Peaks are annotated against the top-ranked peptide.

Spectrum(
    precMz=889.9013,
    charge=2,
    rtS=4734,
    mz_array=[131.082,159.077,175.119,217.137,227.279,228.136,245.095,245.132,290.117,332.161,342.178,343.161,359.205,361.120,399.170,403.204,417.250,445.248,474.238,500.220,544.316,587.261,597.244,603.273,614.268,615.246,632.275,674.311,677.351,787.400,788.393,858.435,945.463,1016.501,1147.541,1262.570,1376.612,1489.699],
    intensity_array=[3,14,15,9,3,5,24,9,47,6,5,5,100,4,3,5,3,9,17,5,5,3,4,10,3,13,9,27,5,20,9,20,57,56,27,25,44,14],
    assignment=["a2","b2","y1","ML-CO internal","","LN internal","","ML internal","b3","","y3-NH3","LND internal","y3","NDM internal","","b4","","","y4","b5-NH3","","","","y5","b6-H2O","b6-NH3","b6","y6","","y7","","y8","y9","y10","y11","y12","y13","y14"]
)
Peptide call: SAMLNDMASALAEDPSR
Probability: 90%
Modifications: none; Error: -5.3 ppm; Cleavages seen: 14 of 16; Precursor neutral mass: 1777.788 Da; Stretches of unproven order: S1-A2, P15-S16

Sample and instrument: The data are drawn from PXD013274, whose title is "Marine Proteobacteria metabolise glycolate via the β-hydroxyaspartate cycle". Origin (species): Paracoccus denitrificans PD1222. The sample: strain: PD1222; material: cells; time: mid-exponential phase; extract: SDS lysate, tryptic peptides (SP3). Proteins were proteolysed with trypsin. Instrument: Q Exactive.